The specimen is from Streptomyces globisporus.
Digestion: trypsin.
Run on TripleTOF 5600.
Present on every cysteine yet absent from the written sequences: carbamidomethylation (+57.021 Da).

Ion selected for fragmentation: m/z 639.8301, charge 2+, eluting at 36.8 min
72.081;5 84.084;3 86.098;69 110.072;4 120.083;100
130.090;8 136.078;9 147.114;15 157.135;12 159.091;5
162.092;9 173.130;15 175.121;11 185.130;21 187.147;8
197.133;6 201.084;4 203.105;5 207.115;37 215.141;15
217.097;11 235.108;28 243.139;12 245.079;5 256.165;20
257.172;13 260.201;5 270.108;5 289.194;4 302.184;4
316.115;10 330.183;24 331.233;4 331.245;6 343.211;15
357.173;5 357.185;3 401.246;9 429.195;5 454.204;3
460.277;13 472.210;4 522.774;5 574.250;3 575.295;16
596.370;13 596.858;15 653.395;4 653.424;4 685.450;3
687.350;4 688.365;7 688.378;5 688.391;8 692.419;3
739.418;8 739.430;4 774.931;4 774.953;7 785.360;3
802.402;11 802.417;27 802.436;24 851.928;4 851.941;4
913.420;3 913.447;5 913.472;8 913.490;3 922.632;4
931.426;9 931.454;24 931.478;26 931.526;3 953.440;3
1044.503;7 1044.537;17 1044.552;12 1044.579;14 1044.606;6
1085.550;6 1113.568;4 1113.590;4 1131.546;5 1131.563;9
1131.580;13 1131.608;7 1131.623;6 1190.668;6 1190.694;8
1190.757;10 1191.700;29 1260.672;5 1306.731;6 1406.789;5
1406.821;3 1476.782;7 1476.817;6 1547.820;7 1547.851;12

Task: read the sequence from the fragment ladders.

The neutral mass is 1277.646 Da for the 2+ precursor at m/z 639.8301.

From a start of water plus a proton (19.018), the y ions read from the C-terminal end:
y1 147.114: +128.096 = K
y2 260.201: +113.087 = L/I
y3 331.233: +71.032 = A
y4 460.277: +129.044 = E
y5 575.295: +115.018 = D
y6 688.391: +113.096 = L/I
y7 802.436: +114.045 = N
y8 931.478: +129.042 = E
y9 1044.552: +113.074 = L/I
y10 1131.580: +87.028 = S
Delta (MH+ - last y): 147.07 = F

Sequence matched: FSLENLDEALK (theoretical mass 1277.650 Da). Caveat: nothing in these steps tells L from I.

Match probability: 99%
Identified fragments: [(147.114, "y(1) +K"), (260.201, "y(2) +L"), (331.233, "y(3) +A"), (460.277, "y(4) +E"), (575.295, "y(5) +D"), (688.391, "y(6) +L"), (802.436, "y(7) +N"), (931.478, "y(8) +E"), (1044.552, "y(9) +L"), (522.774, "y(9)++"), (1131.580, "y(10) +S"), (235.108, "b(2) +FS"), (913.472, "y(8)-H2O"), (1113.568, "y(10)-H2O"), (217.097, "b(2)-H2O"), (330.183, "b(3)-H2O"), (574.250, "b(5)-NH3"), (207.115, "a(2)"), (157.135, "internal-AL-CO"), (185.130, "internal-AL"), (245.079, "internal-DE"), (316.115, "internal-DEA"), (429.195, "internal-LDEA"), (86.098, "L/I immonium"), (120.083, "F immonium")]